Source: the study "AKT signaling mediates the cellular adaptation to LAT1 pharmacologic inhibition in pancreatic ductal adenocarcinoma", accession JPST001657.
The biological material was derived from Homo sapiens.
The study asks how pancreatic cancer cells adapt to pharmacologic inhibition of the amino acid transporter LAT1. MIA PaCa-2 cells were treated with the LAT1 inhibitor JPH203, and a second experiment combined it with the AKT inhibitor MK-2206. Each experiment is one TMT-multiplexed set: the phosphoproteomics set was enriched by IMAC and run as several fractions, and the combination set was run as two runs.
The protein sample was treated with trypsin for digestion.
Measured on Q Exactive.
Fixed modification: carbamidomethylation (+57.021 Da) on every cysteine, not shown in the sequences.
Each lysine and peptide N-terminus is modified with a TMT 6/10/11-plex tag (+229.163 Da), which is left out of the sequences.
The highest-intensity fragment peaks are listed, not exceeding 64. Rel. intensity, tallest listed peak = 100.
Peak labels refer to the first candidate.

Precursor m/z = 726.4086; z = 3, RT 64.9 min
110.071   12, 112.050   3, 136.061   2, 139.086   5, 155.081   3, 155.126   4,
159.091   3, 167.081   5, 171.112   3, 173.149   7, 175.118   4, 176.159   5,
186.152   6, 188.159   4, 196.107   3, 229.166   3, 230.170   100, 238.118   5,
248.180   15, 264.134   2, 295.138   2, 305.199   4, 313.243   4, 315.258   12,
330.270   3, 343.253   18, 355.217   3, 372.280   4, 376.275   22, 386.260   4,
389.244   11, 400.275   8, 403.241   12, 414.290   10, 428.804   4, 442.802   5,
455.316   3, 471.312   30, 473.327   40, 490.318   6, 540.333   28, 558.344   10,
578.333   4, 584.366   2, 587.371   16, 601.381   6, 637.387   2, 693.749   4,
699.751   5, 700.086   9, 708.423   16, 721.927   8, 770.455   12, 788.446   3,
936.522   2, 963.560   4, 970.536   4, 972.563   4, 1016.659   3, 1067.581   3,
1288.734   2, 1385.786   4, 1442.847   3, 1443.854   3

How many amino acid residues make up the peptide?
14 residues long.

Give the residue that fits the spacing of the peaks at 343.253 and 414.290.
Subtraction gives 71.037, which matches the residue mass of alanine (A) (71.037).

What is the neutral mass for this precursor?
M = (m/z − 1.00728) × 3 = 2176.204 Da.

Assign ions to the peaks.
imm. W (159.09), intact tag (230.17), a1 (315.26), b1 (343.25), y1 (376.28), b2 (414.29), y2-H2O (455.32), b3 (471.31), y2 (473.33), b4-H3PO4 (540.33), b5-H3PO4 (637.39), p-H3PO4+++ (693.75), y9++ (721.93), y10++ (770.46), y4 (1016.66), y9 (1442.85), y9 isotope (1443.85)

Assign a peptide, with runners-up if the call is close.
LAGS[Phospho]PPGSGQWKPK 99%

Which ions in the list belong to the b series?
b1, b2 and b3.